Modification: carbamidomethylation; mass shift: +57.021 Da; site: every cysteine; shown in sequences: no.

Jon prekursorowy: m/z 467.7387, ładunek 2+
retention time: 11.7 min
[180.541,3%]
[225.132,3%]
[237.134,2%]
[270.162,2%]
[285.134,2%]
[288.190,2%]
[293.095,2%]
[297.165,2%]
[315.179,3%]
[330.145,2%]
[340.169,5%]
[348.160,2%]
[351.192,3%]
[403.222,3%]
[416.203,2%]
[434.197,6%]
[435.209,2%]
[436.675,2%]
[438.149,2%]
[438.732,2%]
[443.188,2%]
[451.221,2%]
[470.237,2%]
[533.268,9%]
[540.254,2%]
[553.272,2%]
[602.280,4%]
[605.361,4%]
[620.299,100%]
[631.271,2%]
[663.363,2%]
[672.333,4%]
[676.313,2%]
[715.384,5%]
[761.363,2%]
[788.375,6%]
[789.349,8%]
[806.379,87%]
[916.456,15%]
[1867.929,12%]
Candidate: KWSVSGDR
Confidence: 99%
Mods: none; Calculated monoisotopic mass: 933.4668 Da; Precursor error: -4.3 ppm; Intensity explained: 69%; Bond coverage: 4 of 7; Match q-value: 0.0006; Organism: Flavobacterium johnsoniae; Precursor neutral mass: 933.463 Da; Order not shown by the fragments: S5-R8
Labelled peaks:
434.197 y4
533.268 y5
620.299 y6
806.379 y7
315.179 b2
330.145 y3-17
602.280 y6-18
788.375 y7-18
789.349 y7-17
297.165 b2-18

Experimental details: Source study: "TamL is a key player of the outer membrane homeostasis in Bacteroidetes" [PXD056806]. Biological source: Flavobacterium johnsoniae. Sample details: medium: CYE medium. The digesting enzyme was trypsin. The peptides were measured on timsTOF Pro.